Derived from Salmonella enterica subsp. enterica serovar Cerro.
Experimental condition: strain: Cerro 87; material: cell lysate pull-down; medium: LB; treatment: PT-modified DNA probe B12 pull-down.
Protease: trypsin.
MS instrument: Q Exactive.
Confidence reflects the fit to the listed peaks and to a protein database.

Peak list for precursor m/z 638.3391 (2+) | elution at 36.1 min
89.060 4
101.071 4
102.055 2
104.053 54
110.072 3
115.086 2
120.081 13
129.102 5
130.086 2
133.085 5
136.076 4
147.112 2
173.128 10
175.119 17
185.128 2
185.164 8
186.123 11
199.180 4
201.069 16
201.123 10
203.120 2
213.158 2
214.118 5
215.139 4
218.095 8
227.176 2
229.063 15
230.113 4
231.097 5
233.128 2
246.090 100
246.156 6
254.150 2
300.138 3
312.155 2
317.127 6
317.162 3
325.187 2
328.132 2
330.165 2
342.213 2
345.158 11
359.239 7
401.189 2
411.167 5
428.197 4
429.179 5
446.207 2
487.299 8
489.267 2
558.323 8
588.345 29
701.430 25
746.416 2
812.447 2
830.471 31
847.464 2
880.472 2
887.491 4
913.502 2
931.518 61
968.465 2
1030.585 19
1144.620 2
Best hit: MNVTEITQLAR
Match confidence: near certain
PTMs: none
Molecular formula: C53H94N16O18S
Theoretical neutral mass: 1274.6653 Da
Error: -1.3 ppm
Share of listed intensity explained: 80%
Fragment annotation: y1 +R (175.119); y2 +A (246.156); y3 +L (359.239); y4 +Q (487.299); y5 +T (588.345); y6 +I (701.430); y7 +E (830.471); y8 +T (931.518); y9 +V (1030.585); y10 +N (1144.620); b2 +MN (246.090); b3 +V (345.158); b4 +T (446.207); y3-NH3 (342.213); y8-H2O (913.502); b2-NH3 (229.063); b3-NH3 (328.132); b4-H2O (428.197); b4-NH3 (429.179); a2 (218.095); a3 (317.162); internal-VT-CO (173.128); internal-LA (185.128); internal-NV-CO (186.123); internal-VT (201.123); internal-NV (214.118); internal-IT (215.139); internal-TQ (230.113); internal-TE (231.097); internal-VTE-H2O (312.155); internal-VTE (330.165); immonium Q (101.071); immonium E (102.055); immonium M (104.053)